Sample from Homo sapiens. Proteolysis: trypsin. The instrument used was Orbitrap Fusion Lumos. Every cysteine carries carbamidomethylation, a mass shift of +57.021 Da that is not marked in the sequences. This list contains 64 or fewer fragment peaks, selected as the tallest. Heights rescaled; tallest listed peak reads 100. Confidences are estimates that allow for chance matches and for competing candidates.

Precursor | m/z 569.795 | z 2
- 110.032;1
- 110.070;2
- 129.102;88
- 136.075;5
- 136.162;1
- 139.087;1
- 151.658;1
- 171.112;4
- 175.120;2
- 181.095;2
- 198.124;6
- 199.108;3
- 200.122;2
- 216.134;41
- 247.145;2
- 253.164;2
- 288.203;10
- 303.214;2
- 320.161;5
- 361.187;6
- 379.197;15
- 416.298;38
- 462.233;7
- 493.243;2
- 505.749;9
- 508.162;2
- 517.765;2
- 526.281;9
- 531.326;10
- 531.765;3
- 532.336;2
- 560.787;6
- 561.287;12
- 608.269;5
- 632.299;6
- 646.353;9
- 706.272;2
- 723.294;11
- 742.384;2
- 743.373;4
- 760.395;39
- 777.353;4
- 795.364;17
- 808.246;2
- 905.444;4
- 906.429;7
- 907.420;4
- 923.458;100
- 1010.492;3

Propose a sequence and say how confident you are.
#1 SKYNDDIRK (0.99)

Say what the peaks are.
303.214: y2+ +RK, 416.298: y3+ +I, 531.326: y4+ +D, 646.353: y5+ +D, 760.395: y6+ +N, 923.458: y7+ +Y, 462.233: y7++, 526.281: y8++ +K, 216.134: b2+ +SK, 379.197: b3+ +Y, 493.243: b4+ +N, 608.269: b5+ +D, 723.294: b6+ +D, 129.102: y1-H2O+, 742.384: y6-H2O+, 743.373: y6-NH3+, 905.444: y7-H2O+, 906.429: y7-NH3+, 517.765: y8-NH3++, 198.124: b2-H2O+, 199.108: b2-NH3+, 361.187: b3-H2O+, 706.272: b6-NH3+, 560.787: parent-H2O++, 561.287: parent-NH3++, 136.075: imm. Y

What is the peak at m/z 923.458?
The identity of the m/z 923.458 peak is y7+: the last 7 residues (YNDDIRK), charge 1+.

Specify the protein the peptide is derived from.
Mitochondrial fission 1 protein (FIS1, Q9Y3D6), residues 45 to 53.

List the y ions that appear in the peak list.
y2, y3, y4, y5, y6, y7 and y8.